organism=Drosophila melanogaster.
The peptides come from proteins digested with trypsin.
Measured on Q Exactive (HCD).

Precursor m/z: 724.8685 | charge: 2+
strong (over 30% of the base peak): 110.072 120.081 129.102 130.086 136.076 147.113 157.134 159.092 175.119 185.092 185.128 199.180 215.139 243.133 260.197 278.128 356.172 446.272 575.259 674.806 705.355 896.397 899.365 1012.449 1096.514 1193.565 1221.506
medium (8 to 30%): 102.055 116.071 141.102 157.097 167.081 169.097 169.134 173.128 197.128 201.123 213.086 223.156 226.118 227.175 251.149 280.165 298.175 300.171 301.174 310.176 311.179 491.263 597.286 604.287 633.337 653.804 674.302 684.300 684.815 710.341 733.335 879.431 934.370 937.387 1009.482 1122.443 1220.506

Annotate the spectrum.
| m/z | ion |
|---|---|
| 147.113 | y1 |
| 260.197 | y2 |
| 604.287 | y5 |
| 733.335 | y6 |
| 896.397 | y7 |
| 1009.482 | y8 |
| 1096.514 | y9 |
| 1193.565 | y10 |
| 597.286 | y10 2+ |
| 185.128 | b2 |
| 129.102 | y1-H2O |
| 130.086 | y1-NH3 |
| 157.134 | a2 |
| 280.165 | int PSI-H2O |
| 298.175 | int PSI |
| 102.055 | imm(E) |
| 136.076 | imm(Y) |

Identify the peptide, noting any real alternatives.
AIAPSIYENDDIK
Reliability: confident, 99%
Alternatives: -

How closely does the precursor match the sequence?
Theoretical m/z 724.8670; mass error +2.1 ppm.

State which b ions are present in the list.
b2.

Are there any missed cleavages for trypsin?
Missed sites: 0.